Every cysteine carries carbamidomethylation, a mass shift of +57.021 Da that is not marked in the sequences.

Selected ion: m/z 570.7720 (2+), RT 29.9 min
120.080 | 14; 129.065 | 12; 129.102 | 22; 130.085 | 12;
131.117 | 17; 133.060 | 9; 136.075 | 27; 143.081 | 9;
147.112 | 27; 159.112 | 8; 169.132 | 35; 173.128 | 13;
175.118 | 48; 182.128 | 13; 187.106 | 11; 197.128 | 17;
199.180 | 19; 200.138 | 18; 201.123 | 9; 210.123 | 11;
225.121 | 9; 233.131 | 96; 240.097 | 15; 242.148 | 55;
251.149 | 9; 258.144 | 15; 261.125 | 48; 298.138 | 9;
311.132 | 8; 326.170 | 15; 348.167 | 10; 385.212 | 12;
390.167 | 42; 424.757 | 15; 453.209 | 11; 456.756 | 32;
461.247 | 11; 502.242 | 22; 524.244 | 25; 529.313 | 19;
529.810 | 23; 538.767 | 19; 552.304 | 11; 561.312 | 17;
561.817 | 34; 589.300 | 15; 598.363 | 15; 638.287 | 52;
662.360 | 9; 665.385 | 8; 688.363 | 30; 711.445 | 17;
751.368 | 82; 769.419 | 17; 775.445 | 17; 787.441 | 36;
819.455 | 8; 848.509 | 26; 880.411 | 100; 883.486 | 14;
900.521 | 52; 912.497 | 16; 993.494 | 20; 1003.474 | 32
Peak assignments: 175.118 y1+; 453.209 y3+; 524.244 y4+; 638.287 y5+; 751.368 y6+; 880.411 y7+; 993.494 y8+; 261.125 b2+; 390.167 b3+; 311.132 y5-NH3++; 197.128 b2-CH4SO+; 326.170 b3-CH4SO+; 233.131 a2+; 538.767 parent-CH4SO++; 136.075 immonium Y
Hits:
1) M(ox)LELNAYDR | 99%
Molecular formula: C48H77N13O17S
Mass error: +1.2 ppm
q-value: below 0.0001
Protein: Nsp1_C domain-containing protein (npp-11, O01576)
Location: 631-639
Observed mass: 1139.529 Da

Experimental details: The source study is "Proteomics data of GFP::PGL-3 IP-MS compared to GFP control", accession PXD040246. Biological source: Caenorhabditis elegans. Sample conditions: material: embryos; treatment: heat stress (26 °C); extract: GFP-Trap immunoprecipitation. Digestion of the proteins employed trypsin. Instrument and fragmentation method: Orbitrap Exploris 480, HCD.